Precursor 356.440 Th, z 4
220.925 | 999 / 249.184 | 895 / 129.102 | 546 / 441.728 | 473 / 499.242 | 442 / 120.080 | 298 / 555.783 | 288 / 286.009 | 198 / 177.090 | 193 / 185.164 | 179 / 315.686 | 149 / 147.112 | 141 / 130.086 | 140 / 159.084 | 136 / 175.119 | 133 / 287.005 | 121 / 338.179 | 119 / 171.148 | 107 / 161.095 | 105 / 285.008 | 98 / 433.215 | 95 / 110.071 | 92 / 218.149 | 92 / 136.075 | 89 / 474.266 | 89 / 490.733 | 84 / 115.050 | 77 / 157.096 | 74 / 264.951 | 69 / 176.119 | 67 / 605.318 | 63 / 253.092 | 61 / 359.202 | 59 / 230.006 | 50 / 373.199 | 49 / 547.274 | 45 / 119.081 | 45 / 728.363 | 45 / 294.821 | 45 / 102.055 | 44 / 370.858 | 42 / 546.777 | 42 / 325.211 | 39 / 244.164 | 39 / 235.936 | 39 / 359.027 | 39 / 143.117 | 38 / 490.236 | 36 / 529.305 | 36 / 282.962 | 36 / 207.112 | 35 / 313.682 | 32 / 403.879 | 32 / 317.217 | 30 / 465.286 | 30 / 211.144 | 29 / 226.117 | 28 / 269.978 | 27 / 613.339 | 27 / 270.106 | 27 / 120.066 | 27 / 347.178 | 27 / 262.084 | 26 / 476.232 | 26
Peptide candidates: {"GGVVIDHDRPTTR": "confident, 99%"}
Molecular formula: C59H99N21O20
Calculated mass: 1421.7375 Da
Source protein: D-beta-D-heptose 7-phosphate kinase, domain I of bifunctional protein HldE (rfaEa, A0A0K2GFG7)
Location: 111-123
Assigned peaks: {"y1": 175.119, "y4": 474.266, "y5++": 315.686, "y6++": 373.199, "y7++": 441.728, "y7+++": 294.821, "y8++": 499.242, "y9++": 555.783, "y9+++": 370.858, "y10++": 605.318, "y10+++": 403.879, "b2": 115.050, "y3-H2O": 359.202, "y5-NH3": 613.339, "y6-NH3": 728.363, "y7-NH3++": 433.215, "y8-H2O++": 490.236, "y8-NH3++": 490.733, "y9-H2O++": 546.777, "y9-NH3++": 547.274, "imm(H)": 110.071}

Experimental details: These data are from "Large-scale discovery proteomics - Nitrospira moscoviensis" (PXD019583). Derived from Nitrospira moscoviensis. Protease for the digest: trypsin. Source instrument: Q Exactive.